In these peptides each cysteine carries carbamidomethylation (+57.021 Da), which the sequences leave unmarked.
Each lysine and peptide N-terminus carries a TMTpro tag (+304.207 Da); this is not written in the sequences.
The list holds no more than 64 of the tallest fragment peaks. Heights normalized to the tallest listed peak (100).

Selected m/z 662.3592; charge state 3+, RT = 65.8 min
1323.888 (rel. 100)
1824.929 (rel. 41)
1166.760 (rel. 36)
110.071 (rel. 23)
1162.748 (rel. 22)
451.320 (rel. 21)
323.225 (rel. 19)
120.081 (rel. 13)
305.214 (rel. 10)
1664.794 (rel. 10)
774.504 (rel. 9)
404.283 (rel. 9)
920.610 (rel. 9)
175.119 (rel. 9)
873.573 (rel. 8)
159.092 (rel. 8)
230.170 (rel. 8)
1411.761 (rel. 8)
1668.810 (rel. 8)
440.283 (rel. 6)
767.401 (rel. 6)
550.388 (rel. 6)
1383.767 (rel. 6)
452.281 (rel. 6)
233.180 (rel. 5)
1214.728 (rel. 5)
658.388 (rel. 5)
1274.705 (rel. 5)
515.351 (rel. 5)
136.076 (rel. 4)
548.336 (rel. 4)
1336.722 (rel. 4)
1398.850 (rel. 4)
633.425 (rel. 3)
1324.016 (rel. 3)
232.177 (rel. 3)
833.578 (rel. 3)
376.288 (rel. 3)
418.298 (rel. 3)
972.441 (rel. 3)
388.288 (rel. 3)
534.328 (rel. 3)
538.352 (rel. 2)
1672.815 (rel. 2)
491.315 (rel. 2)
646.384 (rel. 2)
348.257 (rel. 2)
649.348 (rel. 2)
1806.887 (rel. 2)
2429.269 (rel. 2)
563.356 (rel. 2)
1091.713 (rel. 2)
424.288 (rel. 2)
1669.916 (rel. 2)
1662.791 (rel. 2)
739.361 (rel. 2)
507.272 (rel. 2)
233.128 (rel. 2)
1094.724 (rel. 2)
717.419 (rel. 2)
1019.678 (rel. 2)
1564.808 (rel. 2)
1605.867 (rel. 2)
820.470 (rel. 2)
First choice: FKEYCPMVFR
Estimated confidence: 90%
Alternatives: none
Error: -0.1 ppm; Share of listed intensity explained: 12%; Bond coverage: 5 of 9; Precursor neutral mass: 1984.056 Da; Residues the ladder does not order: K2-E3, Y4-C5, P6-M7, V8-F9
Assignments: 120.081 -> imm. F, 136.076 -> imm. Y, 175.119 -> y1, 305.214 -> intact tag, 424.288 -> a1, 452.281 -> b1, 649.348 -> y5, 767.401 -> y9++, 972.441 -> y7, 1336.722 -> b5, 1564.808 -> b7

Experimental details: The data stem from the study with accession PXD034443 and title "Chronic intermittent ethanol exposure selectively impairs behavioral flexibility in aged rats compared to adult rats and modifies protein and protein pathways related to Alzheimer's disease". Species sampled: Rattus norvegicus. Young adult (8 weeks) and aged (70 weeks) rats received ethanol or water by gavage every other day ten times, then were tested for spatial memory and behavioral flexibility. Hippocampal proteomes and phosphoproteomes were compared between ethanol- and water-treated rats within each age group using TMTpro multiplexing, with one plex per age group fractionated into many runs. Sample details: material: hippocampus; time: aged (70 weeks old at start); tmt mix: ethanol gavage and water gavage rats; fraction: 19. Digest: trypsin. Mass spectrometer used: Q Exactive HF.